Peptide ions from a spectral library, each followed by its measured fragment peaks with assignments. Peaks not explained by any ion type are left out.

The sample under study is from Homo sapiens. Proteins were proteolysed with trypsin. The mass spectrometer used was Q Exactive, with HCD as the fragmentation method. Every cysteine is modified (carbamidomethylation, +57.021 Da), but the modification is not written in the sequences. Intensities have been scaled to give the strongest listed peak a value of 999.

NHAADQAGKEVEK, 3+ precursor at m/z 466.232
(101.071,119) = immonium Q,
(102.055,104) = immonium E,
(110.071,297) = immonium H,
(115.087,78) = internal-AA-CO,
(129.065,36) = internal-AG,
(129.102,999) = y1-H2O,
(130.086,502) = y1-NH3,
(143.081,71) = internal-AA,
(147.112,638) = y1,
(186.123,135) = internal-GK,
(201.123,40) = internal-EV-CO,
(209.102,34) = internal-HA,
(224.113,115) = a2,
(229.117,44) = internal-EV,
(235.082,590) = b2-NH3,
(244.093,67) = internal-DQ,
(252.108,773) = b2,
(258.108,50) = internal-AAD,
(258.144,155) = y2-H2O,
(276.155,121) = y2,
(297.155,42) = internal-GKE-H2O,
(306.118,80) = b3-NH3,
(315.166,45) = internal-GKE,
(323.144,199) = b3,
(345.195,93) = y6²⁺,
(375.222,138) = y3,
(377.153,48) = b4-NH3,
(380.712,70) = y7²⁺,
(394.182,133) = b4,
(395.164,56) = internal-HAAD,
(414.234,57) = internal-GKEV,
(428.216,260) = y12³⁺,
(435.735,162) = y8-H2O²⁺,
(436.229,327) = y8-NH3²⁺,
(444.743,77) = y8²⁺,
(460.555,178) = precursor-NH3³⁺,
(486.259,88) = y4-H2O,
(492.182,138) = b5-NH3,
(502.256,104) = y9²⁺,
(503.220,64) = b10-NH3²⁺,
(504.265,205) = y4,
(509.209,323) = b5,
(511.737,79) = b10²⁺,
(529.262,37) = y10-NH3²⁺,
(537.774,128) = y10²⁺,
(552.753,39) = b11-NH3²⁺,
(564.776,42) = y11-NH3²⁺,
(573.291,293) = y11²⁺,
(620.240,86) = b6-NH3,
(632.357,88) = y5,
(637.267,214) = b6,
(689.381,432) = y6,
(708.308,64) = b7,
(748.296,56) = b8-NH3,
(760.417,267) = y7,
(765.326,93) = b8,
(1003.494,44) = y9
Chance of being right: 0.99